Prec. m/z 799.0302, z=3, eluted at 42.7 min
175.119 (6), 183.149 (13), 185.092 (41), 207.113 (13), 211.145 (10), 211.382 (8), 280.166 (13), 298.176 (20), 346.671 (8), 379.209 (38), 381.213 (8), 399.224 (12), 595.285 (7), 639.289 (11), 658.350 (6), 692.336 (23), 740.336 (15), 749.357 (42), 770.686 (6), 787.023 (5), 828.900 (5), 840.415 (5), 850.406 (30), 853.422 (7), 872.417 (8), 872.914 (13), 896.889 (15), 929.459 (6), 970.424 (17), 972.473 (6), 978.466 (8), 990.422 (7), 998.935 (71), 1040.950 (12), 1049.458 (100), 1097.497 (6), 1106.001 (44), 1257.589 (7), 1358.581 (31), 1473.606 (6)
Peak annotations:
175.12 y(1) +R
379.21 y(3) +FG
595.29 y(5) +TD
692.34 y(6) +P
346.67 y(6)++
749.36 y(7) +G
850.41 y(8) +T
978.47 y(9) +Q
1358.58 y(12) +GYC[Carbamidomethyl]
1473.61 y(13) +N[Deamidated]
896.89 y(15)++ +YR
970.42 y(16)++ +F
998.94 y(17)++ +G
1049.46 y(18)++ +T
1106.00 y(19)++ +L
185.09 b(2) +SP
298.18 b(3) +L
399.22 b(4) +T
1257.59 b(11)
990.42 y(17)-NH3++
1040.95 y(18)-NH3++
1097.50 y(19)-NH3++
280.17 b(3)-H2O
381.21 b(4)-H2O
183.15 internal-PL-CO
211.15 internal-PL
Peptide matches: {"SPLTGFYRN[Deamidated]GYC[Carbamidomethyl]QTGPTDFGR": "confident, 98%"}
Modifications: deamidation on N9 and carbamidomethylation on C12
Molecular formula: C105H151N29O34S
Error: -0.5 ppm
Intensity explained: 84%
Bond coverage: 15 of 20
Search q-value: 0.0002
From protein: Slr1628 protein (slr1628, P74345)
Position in protein: 23-43
Taxon: Synechocystis sp.
Precursor neutral mass: 2394.069 Da
Stretches of unproven order: S1-P2, Y7-R8, G10-Y11, T17-D18, F19-G20

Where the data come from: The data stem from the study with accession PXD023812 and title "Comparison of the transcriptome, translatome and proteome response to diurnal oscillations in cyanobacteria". Sample species: Synechocystis sp. PCC 6803 substr. GT-I. Protease: trypsin. Acquired on Q Exactive HF with HCD.